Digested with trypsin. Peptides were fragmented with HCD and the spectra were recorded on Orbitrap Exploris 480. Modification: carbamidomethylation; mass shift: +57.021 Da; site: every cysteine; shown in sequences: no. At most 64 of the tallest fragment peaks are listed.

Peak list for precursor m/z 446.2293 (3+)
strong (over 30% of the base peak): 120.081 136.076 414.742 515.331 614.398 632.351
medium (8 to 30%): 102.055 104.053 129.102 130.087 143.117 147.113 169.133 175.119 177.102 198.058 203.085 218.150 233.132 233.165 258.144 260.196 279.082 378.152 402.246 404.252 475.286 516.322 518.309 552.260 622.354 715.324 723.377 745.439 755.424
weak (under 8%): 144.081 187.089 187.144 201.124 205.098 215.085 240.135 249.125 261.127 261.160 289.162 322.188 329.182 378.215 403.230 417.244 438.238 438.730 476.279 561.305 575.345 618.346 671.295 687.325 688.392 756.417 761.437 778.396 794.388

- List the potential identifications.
  1) MRYTYFASVAK	0.99

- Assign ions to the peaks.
  Imm-M at 104.053, Imm-F at 120.081, y1-18 at 129.102, y1-17 at 130.087, Imm-Y at 136.076, y1 at 147.113, y2-17 at 201.124, y2 at 218.150, internal ASV-18 at 240.135, internal ASV at 258.144, internal ASVA at 329.182, y4 at 404.252, y5 at 475.286, b4 at 552.260, y6 at 622.354, a5 at 687.325, b5 at 715.324
Another precursor seems to contribute: M[Oxidation]MVILNR, charge 2, m/z 446.74; its peaks: y1 at 175.119, b2 at 279.082, y2 at 289.162, b3 at 378.152, y3 at 402.246, y4 at 515.331, y5 at 614.398, y6 at 745.439